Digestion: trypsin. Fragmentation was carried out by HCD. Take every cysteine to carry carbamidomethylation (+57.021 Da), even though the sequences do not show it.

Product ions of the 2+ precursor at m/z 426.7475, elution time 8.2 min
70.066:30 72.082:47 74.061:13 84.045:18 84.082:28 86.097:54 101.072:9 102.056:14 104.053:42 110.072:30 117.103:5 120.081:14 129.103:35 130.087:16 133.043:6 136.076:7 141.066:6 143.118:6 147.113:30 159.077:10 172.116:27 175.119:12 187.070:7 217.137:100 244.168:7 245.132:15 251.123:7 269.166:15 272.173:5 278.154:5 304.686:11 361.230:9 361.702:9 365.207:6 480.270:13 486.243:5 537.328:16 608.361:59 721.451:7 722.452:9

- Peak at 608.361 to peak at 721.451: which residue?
  The step is 113.090; leucine or isoleucine (L/I) has residue mass 113.084 and matches it.

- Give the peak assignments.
  147.113 -> y1 +K, 244.168 -> y2 +P, 537.328 -> y4 +HR, 269.166 -> y4 2+, 608.361 -> y5 +A, 304.686 -> y5 2+, 721.451 -> y6 +I, 361.230 -> y6 2+, 245.132 -> b2 +MI, 129.103 -> y1-H2O, 130.087 -> y1-NH3, 217.137 -> a2, 365.207 -> internal-AHR, 70.066 -> imm. P, 84.082 -> imm. K-NH3, 86.097 -> imm. L/I, 104.053 -> imm. M, 110.072 -> imm. H

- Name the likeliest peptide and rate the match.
  1) MIAHRPK: 98%

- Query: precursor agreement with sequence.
  The calculated m/z is 426.7473, so the error is +0.6 ppm.

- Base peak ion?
  That peak, m/z 217.137, is a2: the first 2 residues (MI), charge 1+, minus CO.

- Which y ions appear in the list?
  y1, y2, y4, y5 and y6.

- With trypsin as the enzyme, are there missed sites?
  No missed sites.